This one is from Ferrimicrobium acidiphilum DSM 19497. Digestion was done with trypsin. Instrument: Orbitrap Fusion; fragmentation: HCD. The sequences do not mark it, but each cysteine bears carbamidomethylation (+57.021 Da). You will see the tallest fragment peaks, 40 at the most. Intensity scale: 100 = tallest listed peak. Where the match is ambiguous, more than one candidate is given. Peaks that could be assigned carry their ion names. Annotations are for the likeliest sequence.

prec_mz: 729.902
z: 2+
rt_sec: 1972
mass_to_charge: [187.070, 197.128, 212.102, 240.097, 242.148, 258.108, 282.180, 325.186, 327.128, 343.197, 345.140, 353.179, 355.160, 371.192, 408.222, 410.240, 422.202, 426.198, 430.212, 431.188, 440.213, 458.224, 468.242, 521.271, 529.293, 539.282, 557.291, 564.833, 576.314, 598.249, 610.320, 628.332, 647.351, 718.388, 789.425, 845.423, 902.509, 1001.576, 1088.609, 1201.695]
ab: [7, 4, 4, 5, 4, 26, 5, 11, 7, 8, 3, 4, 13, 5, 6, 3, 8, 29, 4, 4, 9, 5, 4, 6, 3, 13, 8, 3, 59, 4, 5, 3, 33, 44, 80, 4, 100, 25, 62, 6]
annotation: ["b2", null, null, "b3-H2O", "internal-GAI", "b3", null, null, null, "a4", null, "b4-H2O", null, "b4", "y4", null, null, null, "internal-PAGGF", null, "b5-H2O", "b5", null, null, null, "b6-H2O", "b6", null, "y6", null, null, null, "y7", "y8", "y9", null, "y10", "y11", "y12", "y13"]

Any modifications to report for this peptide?
Nope.

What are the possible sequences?
EGAISVIAAAPAGGFK
Probability correct: 99%

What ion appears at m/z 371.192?
m/z 371.192 is assigned as b4, that is, the first 4 residues (EGAI), charge 1+.

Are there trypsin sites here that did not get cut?
None were missed.

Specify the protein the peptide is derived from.
Transketolase (tkt3, A0A0D8FUT9), residues 749 to 764.